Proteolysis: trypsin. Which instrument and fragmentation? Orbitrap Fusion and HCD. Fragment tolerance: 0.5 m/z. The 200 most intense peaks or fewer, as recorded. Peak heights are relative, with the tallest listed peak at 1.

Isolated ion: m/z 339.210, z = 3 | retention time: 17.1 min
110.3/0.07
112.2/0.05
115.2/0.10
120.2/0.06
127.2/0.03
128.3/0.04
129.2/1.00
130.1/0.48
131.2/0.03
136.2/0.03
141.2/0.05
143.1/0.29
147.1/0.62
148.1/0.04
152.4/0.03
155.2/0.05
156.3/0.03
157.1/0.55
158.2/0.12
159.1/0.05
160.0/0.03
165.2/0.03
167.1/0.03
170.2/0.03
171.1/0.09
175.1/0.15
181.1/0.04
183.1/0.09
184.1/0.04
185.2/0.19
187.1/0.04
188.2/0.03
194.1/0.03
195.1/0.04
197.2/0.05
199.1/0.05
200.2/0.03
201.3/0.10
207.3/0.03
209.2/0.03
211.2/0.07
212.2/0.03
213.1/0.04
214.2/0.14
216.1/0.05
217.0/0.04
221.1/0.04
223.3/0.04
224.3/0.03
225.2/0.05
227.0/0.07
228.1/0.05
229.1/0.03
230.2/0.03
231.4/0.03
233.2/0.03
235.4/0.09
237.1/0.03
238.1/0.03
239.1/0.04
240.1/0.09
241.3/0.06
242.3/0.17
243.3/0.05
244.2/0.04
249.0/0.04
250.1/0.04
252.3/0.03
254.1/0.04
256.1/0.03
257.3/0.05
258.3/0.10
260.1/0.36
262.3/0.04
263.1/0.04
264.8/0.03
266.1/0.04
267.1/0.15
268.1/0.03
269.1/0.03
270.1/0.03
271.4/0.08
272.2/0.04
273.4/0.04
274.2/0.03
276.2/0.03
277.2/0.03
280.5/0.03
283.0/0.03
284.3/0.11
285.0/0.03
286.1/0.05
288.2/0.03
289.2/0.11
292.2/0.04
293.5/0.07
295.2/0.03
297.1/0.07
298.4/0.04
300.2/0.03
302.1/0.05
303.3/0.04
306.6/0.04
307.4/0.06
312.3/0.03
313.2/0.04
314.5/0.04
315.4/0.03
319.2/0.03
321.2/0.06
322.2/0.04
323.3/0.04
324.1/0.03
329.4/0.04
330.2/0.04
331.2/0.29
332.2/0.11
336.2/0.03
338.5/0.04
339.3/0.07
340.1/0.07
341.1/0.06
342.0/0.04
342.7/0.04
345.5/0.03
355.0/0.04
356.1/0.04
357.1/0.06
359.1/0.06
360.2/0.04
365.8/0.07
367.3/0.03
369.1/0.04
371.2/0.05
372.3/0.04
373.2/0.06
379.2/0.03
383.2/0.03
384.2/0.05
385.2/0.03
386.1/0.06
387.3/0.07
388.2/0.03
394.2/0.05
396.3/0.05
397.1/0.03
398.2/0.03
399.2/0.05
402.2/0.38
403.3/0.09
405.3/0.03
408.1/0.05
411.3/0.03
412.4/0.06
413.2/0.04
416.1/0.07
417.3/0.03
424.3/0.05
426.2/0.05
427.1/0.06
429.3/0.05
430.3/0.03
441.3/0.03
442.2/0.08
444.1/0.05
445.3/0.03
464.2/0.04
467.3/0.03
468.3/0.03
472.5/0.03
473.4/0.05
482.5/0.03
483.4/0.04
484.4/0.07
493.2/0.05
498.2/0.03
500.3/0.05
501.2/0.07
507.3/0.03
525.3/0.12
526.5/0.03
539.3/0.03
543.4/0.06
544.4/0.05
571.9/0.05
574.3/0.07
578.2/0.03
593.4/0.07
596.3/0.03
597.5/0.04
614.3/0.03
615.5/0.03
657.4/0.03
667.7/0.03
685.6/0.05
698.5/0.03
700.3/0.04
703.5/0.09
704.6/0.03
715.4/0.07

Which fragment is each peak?
147.1 y1
260.1 y2
331.2 y3
402.2 y4
703.5 y7
185.2 b2
442.2 b4
129.2 y1-H2O
525.3 b5-H2O
157.1 a2
403.3 y4 isotope
526.5 b5-H2O isotope
704.6 y7 isotope

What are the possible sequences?
ALKETAAALK
Chance of being right: 0.99
Also possible: none in contention

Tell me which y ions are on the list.
y1, y2, y3, y4 and y7.

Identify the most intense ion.
m/z: 129.2 | Ion: y1-H2O | Description: the last residue (K), charge 1+ after loss of water

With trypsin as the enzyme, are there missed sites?
missed=1; after K3.

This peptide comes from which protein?
Hopanoid biosynthesis-associated RND transporter HpnN (BK022_15480, A0A1S1P2Q0), residues 575 to 584; it is shared, with other genes numbering 1.